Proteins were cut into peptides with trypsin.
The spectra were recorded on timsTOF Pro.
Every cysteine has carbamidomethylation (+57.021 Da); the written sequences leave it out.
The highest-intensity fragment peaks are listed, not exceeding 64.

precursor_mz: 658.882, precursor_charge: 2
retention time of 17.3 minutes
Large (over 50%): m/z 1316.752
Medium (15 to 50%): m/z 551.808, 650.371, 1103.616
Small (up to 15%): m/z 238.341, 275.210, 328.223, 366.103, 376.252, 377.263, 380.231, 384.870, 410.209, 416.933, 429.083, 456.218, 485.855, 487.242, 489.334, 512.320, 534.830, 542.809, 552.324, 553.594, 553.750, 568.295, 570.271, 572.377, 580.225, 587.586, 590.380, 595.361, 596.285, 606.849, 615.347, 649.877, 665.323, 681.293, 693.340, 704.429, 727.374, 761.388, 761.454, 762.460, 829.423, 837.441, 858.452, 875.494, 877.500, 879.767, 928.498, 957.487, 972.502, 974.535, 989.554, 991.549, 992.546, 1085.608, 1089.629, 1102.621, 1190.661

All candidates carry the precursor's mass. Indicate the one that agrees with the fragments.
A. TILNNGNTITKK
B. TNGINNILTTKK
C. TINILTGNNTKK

Candidate A. How many b and y ions does each candidate match? 12 for A, 4 for B and 5 for C.

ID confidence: 0.99
Fragment ions: 275.21 (y2); 376.25 (y3); 489.33 (y4); 590.38 (y5); 704.43 (y6); 761.45 (y7); 875.49 (y8); 989.55 (y9); 1102.62 (y10); 551.81 (y10++); 328.22 (b3); 727.37 (b7); 572.38 (y5-H2O); 858.45 (y8-NH3); 972.50 (y9-NH3); 1085.61 (y10-NH3); 542.81 (y10-H2O++); 649.88 (precursor-H2O++); 650.37 (precursor-NH3++); 1316.75 (precursor)